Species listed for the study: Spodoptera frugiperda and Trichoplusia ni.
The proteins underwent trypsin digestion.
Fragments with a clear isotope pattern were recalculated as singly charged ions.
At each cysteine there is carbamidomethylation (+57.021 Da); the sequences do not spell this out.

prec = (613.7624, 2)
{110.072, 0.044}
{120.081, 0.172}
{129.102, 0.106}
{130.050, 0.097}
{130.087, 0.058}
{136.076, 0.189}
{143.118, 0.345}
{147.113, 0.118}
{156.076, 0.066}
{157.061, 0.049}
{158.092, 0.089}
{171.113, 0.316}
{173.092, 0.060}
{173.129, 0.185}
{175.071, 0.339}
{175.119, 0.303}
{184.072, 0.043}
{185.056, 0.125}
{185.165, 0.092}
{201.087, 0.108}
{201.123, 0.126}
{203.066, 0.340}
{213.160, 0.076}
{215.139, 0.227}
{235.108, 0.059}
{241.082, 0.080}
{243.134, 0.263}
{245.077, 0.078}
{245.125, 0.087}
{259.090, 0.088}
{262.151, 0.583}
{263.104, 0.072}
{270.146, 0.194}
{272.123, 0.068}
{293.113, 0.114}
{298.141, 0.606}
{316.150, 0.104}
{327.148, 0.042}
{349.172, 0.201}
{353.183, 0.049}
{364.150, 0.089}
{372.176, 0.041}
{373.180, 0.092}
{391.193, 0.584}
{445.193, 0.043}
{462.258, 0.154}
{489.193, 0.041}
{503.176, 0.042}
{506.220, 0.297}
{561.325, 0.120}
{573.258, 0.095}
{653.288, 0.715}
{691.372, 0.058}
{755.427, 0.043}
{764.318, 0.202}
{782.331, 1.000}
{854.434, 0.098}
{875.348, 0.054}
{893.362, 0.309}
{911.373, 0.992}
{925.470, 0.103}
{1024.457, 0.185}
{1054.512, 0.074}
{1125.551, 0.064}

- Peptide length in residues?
  Peptide length = 10 residues.

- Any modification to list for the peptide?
  No, none.

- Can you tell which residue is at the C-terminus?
  R, that is, arginine.

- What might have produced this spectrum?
  * DSLEEFDESR 99%

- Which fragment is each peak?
    782.331 y6
  911.373 y7
  653.288 y5
  298.141 b3-H2O
  391.193 y3
  262.151 y2
  203.066 b2
  175.071 a2
  893.362 y7-H2O
  175.119 y1
  506.220 y4
  243.134 int LE
  215.139 int LE-CO
  764.318 y6-H2O
  173.129 int SL-CO
  1024.457 y8
  120.081 immonium F
  201.123 int SL
  185.056 b2-H2O
  316.150 b3
  373.180 y3-H2O
  158.092 y1-NH3
  259.090 int EE
  245.125 y2-NH3
  241.082 int EE-H2O
  245.077 int DE
  263.104 int FD
  235.108 int FD-CO
  445.193 b4
  327.148 y5++
  489.193 y4-NH3
  372.176 int LEE